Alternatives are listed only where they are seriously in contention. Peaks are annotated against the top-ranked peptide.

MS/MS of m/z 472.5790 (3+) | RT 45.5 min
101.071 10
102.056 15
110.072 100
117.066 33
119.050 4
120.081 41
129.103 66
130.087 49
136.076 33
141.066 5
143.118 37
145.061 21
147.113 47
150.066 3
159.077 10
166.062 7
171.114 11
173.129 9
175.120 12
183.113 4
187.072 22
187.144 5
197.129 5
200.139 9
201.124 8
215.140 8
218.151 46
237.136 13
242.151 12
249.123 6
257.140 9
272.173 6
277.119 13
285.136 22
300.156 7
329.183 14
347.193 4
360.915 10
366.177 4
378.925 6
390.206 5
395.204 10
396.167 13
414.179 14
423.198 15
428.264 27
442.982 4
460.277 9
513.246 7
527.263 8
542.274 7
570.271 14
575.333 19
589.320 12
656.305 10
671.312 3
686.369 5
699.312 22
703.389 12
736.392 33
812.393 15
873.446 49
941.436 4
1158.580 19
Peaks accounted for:
- y(1) +K, 147.113
- y(2) +A, 218.151
- y(3) +E, 347.193
- y(4) +I, 460.277
- y(5) +E, 589.320
- y(6) +F, 736.392
- y(7) +H, 873.446
- y(10) +GEV, 1158.580
- b(2) +SG, 145.061
- y(1)-H2O, 129.103
- y(1)-NH3, 130.087
- y(2)-H2O, 200.139
- y(2)-NH3, 201.124
- y(3)-H2O, 329.183
- y(9)-H2O++, 542.274
- a(2), 117.066
- int(GI-CO), 143.118
- int(GE-CO), 159.077
- int(GI), 171.114
- int(GE), 187.072
- int(VH), 237.136
- int(FE-CO), 249.123
- int(HF-CO), 257.140
- int(FE), 277.119
- int(HF), 285.136
- int(IGE), 300.156
- int(EVH), 366.177
- int(FEI), 390.206
- int(HFE-H2O), 396.167
- int(HFE), 414.179
- int(GEVH), 423.198
- int(EVHF), 513.246
- int(HFEI), 527.263
- imm E, 102.056
- imm H, 110.072
- imm F, 120.081
Proposed peptides:
1. SGIGEVHFEIEAK (confident)
PTMs: none | Elemental formula: C63H98N16O21 | Monoisotopic mass: 1414.7092 Da | Explained intensity: 73% | Cleavages seen: 9 of 12 | Neutral mass: 1414.715 Da

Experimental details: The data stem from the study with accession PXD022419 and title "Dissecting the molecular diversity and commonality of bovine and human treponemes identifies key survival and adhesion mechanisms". Experimental condition: material: cell pellet. For digestion, trypsin was used. Analysis was carried out on Q Exactive.